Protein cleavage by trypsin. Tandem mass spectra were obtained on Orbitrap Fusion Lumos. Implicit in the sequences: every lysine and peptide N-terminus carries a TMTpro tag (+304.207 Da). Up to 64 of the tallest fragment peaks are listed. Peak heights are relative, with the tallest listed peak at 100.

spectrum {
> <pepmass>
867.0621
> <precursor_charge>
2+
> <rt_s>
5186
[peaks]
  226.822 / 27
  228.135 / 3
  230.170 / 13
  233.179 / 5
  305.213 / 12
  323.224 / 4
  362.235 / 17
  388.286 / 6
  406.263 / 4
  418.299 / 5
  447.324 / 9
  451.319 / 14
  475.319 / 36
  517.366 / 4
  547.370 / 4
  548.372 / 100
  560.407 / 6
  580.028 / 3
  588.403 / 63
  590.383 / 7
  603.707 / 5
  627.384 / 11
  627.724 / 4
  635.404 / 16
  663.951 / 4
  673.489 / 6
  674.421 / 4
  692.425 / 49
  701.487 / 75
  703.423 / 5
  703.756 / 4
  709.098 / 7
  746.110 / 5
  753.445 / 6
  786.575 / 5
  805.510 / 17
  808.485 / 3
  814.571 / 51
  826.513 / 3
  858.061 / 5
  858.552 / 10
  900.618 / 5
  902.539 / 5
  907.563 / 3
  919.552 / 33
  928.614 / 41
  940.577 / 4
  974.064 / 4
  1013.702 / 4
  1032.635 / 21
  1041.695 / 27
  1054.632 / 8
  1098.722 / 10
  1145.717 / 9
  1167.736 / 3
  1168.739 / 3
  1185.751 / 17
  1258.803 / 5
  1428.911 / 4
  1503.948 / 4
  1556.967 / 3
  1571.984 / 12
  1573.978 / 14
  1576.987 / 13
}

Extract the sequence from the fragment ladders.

Precursor neutral mass is 1732.110 Da (m/z 867.0621, charge state 2+).

The y ladder begins at 19.018 (water plus a proton) and is read from the C-terminus:
y1 451.319: +432.301 = K(+304.21)
y2 548.372: +97.053 = P
y3 635.404: +87.032 = S
y4 692.425: +57.021 = G
y5 805.510: +113.085 = L/I
y6 919.552: +114.042 = N
y7 1032.635: +113.083 = L/I
y8 1145.717: +113.082 = L/I
y9 1258.803: +113.086 = L/I
From the last y ion to the whole peptide (MH+): 474.31 = a gap that fits A + V, or G + L/I, after taking off the terminal +304.21 (order open)

b series, N-terminal end first, starting from the mass of a proton (1.007):
b1 362.235: +361.228 = G with the terminal +304.21
b2 475.319: +113.084 = L/I
b3 588.403: +113.084 = L/I
b4 701.487: +113.084 = L/I
b5 814.571: +113.084 = L/I
b6 928.614: +114.043 = N
b7 1041.695: +113.081 = L/I
b8 1098.722: +57.027 = G
b9 1185.751: +87.029 = S
MH+ less water exceeds the last b ion by 529.36, corresponding to a gap that fits K(+304.21) + P (order open)

Record: peptide GLLLINIGSPK, matched; mass 1732.111 Da, calculated. The mass differences alone cannot distinguish L from I.

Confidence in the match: near certain, 99%
Ion assignments:
  451.319 y1
  548.372 y2
  635.404 y3
  692.425 y4
  805.510 y5
  919.552 y6
  1032.635 y7
  1145.717 y8
  1258.803 y9
  362.235 b1
  475.319 b2
  588.403 b3
  701.487 b4
  814.571 b5
  928.614 b6
  1041.695 b7
  1098.722 b8
  1185.751 b9
  674.421 y4-H2O
  1167.736 b9-H2O
  447.324 a2
  560.407 a3
  673.489 a4
  786.575 a5
  900.618 a6
  1013.702 a7
  858.061 precursor-H2O²⁺
  858.552 precursor-NH3²⁺
  228.135 IN internal
  305.213 tag ion
  1168.739 b9-H2O iso1